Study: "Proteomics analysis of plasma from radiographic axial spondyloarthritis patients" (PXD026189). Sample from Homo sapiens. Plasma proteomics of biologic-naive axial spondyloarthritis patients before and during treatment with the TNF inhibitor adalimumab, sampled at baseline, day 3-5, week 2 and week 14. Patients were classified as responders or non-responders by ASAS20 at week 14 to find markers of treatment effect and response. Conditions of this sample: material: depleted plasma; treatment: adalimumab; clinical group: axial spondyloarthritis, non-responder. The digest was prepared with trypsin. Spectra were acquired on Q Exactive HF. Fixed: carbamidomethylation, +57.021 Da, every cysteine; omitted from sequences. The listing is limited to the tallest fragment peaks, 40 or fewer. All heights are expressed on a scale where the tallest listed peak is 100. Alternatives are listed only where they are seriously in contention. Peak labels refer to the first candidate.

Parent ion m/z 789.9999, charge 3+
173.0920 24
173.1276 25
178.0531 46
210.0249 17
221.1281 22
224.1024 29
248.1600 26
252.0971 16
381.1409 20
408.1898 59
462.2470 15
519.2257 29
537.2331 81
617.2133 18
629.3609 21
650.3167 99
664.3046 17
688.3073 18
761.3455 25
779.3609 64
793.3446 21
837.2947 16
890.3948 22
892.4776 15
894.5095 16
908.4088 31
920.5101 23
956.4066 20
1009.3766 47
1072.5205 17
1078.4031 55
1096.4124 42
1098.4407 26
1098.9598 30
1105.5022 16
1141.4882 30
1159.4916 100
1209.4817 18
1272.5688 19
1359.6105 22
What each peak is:
- 248.1600: y2
- 408.1898: y3
- 537.2331: y4
- 650.3167: y5
- 779.3609: y6
- 908.4088: y7
- 1159.4916: y10
- 1272.5688: y11
- 1359.6105: y12
- 1098.4407: y19 2+
- 173.0920: b2
- 1009.3766: b9
- 1096.4124: b10
- 1209.4817: b11
- 519.2257: y4-H2O
- 761.3455: y6-H2O
- 890.3948: y7-H2O
- 1141.4882: y10-H2O
- 1078.4031: b10-H2O
- 252.0971: internal D[Dehydrated]GP
- 381.1409: internal D[Dehydrated]GPE
ID: ATFGCHDGYSLD[Dehydrated]GPEEIECTK, probability 55%; or ATFGCHDGYSLDGPE[Dehydrated]EIECTK, probability 20%; or ATFGCHDGYSLDGPEE[Dehydrated]IECTK, probability 10%
The fragments leave the site open.
Protein's organism: Homo sapiens